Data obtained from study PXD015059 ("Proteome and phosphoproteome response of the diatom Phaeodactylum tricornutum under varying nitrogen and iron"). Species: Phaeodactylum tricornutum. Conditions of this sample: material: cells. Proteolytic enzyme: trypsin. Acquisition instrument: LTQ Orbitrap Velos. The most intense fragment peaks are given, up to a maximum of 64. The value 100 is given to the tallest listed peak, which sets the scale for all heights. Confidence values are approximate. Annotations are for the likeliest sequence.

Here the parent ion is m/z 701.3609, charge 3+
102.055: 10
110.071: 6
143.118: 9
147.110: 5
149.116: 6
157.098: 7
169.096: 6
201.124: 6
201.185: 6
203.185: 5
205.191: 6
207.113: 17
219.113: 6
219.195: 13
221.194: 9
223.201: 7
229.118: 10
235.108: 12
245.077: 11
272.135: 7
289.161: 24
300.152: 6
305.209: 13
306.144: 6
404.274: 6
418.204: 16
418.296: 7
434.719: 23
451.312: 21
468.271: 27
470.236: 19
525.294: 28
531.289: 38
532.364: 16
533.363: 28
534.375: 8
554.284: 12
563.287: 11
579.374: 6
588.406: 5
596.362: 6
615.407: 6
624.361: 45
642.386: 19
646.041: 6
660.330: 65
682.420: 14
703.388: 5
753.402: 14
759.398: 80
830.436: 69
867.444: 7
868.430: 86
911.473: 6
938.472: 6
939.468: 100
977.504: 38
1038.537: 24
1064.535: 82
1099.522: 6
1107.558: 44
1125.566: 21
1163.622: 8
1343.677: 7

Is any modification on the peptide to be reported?
Yes, an iTRAQ 8-plex tag on the N-terminus and deamidation on Q4.

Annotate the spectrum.
289.16 → y2
418.20 → y3
531.29 → y4
660.33 → y5
759.40 → y6
830.44 → y7
977.50 → y8
1064.54 → y9
468.27 → b1
525.29 → b2
624.36 → b3
753.40 → b4
868.43 → b5
939.47 → b6
1038.54 → b7
1125.57 → b8
1343.68 → b10
272.14 → y2-NH3
1107.56 → b8-H2O
596.36 → a3
911.47 → a6
157.10 → int(GV)
201.12 → int(VQ[Deamidated]-CO)
207.11 → int(SF-CO)
219.11 → int(FA)
229.12 → int(VQ[Deamidated])
235.11 → int(SF)
245.08 → int(Q[Deamidated]D)
300.15 → int(AVE)
306.14 → int(SFA)
102.06 → immonium E

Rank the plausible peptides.
[iTRAQ8plex]-YGVQ[Deamidated]DAVSFAVEIENR - 99%

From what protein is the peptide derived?
Pyridine nucleotide-disulfide oxidoreductase domain-containing protein 1 (PTTT1_LOCUS9729, A0A8J9TG59), residues 693 to 708.

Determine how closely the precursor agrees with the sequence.
Error -1.2 ppm vs. calculated m/z 701.3618.

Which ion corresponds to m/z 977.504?
The ion observed at m/z 977.504 is y8. It represents the last 8 residues (FAVEIENR), charge 1+.